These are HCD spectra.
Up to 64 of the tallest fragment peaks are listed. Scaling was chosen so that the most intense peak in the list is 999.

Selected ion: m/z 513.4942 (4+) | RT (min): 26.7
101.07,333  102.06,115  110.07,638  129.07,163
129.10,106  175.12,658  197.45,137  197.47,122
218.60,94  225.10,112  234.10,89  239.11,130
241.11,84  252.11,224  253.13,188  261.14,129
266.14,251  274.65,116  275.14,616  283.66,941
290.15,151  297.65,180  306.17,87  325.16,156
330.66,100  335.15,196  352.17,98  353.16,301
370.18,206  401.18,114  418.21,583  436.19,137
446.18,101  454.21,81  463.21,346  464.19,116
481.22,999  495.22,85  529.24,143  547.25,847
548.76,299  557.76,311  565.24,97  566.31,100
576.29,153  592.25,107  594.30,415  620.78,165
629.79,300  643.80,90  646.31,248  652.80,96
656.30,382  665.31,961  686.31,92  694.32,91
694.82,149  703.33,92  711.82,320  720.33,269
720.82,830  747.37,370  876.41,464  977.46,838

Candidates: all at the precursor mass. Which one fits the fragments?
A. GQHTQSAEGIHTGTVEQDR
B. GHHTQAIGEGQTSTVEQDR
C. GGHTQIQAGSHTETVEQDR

C
Ion matches (b and y): 9 for A, 9 for B and 19 for C.

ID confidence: 99%
Marked peaks:
* 175.12 = y_1
* 290.15 = y_2
* 418.21 = y_3
* 547.25 = y_4
* 646.31 = y_5
* 747.37 = y_6
* 876.41 = y_7
* 977.46 = y_8
* 557.76 = y_9^2
* 629.79 = y_11^2
* 665.31 = y_12^2
* 252.11 = b_3
* 353.16 = b_4
* 481.22 = b_5
* 241.11 = b_5^2
* 594.30 = b_6
* 297.65 = b_6^2
* 652.80 = b_13^2
* 703.33 = b_14^2
* 401.18 = y_3-NH3
* 529.24 = y_4-H2O
* 548.76 = y_9-H2O^2
* 620.78 = y_11-H2O^2
* 656.30 = y_12-H2O^2
* 720.33 = y_13-H2O^2
* 720.82 = y_13-NH3^2
* 234.10 = b_3-H2O
* 335.15 = b_4-H2O
* 463.21 = b_5-H2O
* 464.19 = b_5-NH3
* 576.29 = b_6-H2O
* 643.80 = b_13-H2O^2
* 694.32 = b_14-H2O^2
* 325.16 = a_4
* 566.31 = a_6
* 129.07 = int. AG
* 225.10 = int. SH
* 239.11 = int. HT
* 101.07 = imm. Q
* 102.06 = imm. E
* 110.07 = imm. H
* 694.82 = b_14-H2O^2 M+1